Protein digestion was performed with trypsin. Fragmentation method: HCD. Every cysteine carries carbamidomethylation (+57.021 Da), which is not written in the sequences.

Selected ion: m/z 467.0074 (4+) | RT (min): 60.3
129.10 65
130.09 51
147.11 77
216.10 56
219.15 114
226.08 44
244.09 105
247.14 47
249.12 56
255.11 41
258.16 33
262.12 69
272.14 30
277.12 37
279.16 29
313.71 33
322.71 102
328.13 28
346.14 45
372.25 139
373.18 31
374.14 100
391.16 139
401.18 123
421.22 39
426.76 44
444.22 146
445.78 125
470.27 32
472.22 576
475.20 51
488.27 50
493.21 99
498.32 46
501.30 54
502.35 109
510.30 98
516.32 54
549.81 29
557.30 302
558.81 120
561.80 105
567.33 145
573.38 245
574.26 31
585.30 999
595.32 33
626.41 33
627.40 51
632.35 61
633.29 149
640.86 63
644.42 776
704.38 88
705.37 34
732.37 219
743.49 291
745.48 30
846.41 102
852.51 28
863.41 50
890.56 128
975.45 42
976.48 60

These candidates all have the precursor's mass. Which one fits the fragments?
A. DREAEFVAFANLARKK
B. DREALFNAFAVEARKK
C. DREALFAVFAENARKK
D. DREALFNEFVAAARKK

DREALFNEFVAAARKK, labeled D. Matched b and y ions stand at 5 for A, 11 for B, 9 for C and 19 for D.

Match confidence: 0.99
Annotation: y(1)-H2O (129.10) | y(1)-NH3 (130.09) | y(1) (147.11) | internal NE-CO (216.10) | internal FV-CO (219.15) | internal NE-H2O (226.08) | internal NE (244.09) | internal FV (247.14) | internal EF-CO (249.12) | b(2)-NH3 (255.11) | internal FN (262.12) | b(2) (272.14) | internal EF (277.12) | y(6)(2+) (322.71) | y(7)(2+) (372.25) | a(3) (373.18) | internal FNE (391.16) | b(3) (401.18) | a(4) (444.22) | y(8)(2+) (445.78) | internal REAL (470.27) | b(4) (472.22) | y(9)-H2O(2+) (501.30) | y(4) (502.35) | y(9)(2+) (510.30) | a(5) (557.30) | y(10)-NH3(2+) (558.81) | y(10)(2+) (567.33) | y(5) (573.38) | b(5) (585.30) | y(6)-NH3 (627.40) | y(11)-NH3(2+) (632.35) | y(11)(2+) (640.86) | y(6) (644.42) | a(6) (704.38) | b(6) (732.37) | y(7) (743.49) | b(7) (846.41) | y(8) (890.56) | b(8) (975.45)